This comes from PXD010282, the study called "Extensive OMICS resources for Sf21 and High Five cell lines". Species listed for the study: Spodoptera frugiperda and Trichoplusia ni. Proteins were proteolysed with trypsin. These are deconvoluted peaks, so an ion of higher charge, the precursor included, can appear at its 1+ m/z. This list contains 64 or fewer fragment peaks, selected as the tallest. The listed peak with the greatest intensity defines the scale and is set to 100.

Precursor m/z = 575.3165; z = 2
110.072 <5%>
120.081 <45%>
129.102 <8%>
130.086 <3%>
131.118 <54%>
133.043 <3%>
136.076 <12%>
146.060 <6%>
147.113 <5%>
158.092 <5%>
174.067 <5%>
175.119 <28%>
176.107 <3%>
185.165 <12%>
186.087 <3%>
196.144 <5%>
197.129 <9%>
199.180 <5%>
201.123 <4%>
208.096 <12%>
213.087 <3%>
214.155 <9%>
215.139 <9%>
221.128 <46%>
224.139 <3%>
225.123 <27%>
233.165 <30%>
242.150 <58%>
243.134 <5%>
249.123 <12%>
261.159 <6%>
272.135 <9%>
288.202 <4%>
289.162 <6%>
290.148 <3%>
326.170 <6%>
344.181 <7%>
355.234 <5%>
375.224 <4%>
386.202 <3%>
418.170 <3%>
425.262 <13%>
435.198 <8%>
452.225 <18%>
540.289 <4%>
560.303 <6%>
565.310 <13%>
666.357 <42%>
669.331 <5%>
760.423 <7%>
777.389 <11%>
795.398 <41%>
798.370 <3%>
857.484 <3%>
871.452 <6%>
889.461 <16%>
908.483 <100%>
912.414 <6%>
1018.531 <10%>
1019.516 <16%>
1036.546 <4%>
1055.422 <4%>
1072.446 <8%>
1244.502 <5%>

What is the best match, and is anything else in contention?
LQLETLYNR
Posterior probability: 99%

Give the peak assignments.
136.08 Imm-Y
158.09 y1-17
175.12 y1
197.13 int. TL-18
214.16 a2
215.14 int. TL
224.14 b2-18
225.12 b2-17
242.15 b2
243.13 int. LE
272.14 y2-17
289.16 y2
326.17 int. LET-18
344.18 int. LET
355.23 b3
435.20 y3-17
452.23 y3
565.31 y4
666.36 y5
777.39 y6-18
795.40 y6
908.48 y7
1018.53 y8-18
1019.52 y8-17
1036.55 y8